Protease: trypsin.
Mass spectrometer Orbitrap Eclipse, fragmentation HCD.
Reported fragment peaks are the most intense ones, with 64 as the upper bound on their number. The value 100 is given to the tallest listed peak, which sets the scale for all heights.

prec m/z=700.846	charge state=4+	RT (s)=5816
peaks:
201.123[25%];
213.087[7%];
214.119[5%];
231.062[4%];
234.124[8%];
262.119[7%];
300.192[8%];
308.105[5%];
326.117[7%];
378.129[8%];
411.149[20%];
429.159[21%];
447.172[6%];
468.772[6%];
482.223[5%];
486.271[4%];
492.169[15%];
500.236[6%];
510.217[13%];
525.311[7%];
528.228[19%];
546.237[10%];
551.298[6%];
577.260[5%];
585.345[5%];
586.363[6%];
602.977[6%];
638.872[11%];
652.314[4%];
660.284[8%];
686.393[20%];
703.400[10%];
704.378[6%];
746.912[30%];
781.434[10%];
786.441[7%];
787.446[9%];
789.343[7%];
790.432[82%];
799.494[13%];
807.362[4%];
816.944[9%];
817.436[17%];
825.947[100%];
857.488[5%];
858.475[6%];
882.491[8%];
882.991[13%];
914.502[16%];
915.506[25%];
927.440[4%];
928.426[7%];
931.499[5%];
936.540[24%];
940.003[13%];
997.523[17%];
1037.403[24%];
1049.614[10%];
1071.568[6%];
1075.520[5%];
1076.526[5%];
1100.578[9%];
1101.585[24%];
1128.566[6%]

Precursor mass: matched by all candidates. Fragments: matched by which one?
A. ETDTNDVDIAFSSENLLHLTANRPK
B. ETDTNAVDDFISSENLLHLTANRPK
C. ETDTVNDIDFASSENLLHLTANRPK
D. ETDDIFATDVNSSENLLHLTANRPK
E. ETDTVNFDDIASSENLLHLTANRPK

Answer E: ETDTVNFDDIASSENLLHLTANRPK. Matched b and y ions stand at 12 for A, 12 for B, 15 for C, 11 for D and 19 for E.

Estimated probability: 99%
Ions assigned:
  585.345 y5
  686.393 y6
  936.540 y8
  468.772 y8^2+
  1049.614 y9
  525.311 y9^2+
  638.872 y11^2+
  703.400 y12^2+
  746.912 y13^2+
  790.432 y14^2+
  825.947 y15^2+
  882.491 y16^2+
  940.003 y17^2+
  997.523 y18^2+
  447.172 b4
  546.237 b5
  660.284 b6
  807.362 b7
  1037.403 b9
  781.434 y14-H2O^2+
  816.944 y15-H2O^2+
  817.436 y15-NH3^2+
  931.499 y17-NH3^2+
  213.087 b2-H2O
  429.159 b4-H2O
  528.228 b5-H2O
  789.343 b7-H2O
  214.119 int(VN)
  231.062 int(DD)
  234.124 int(NF-CO)
  262.119 int(NF)
  378.129 int(FDD)
  492.169 int(NFDD)
  882.991 y16^2+ M+1
Probable co-eluting peptide: SLVWGAEAVQALR, charge 2, m/z 700.39; its peaks: b2 201.123, b3 300.192, b4 486.271, y5 586.363, y7 786.441, y8 857.488, y9 914.502, y10 1100.578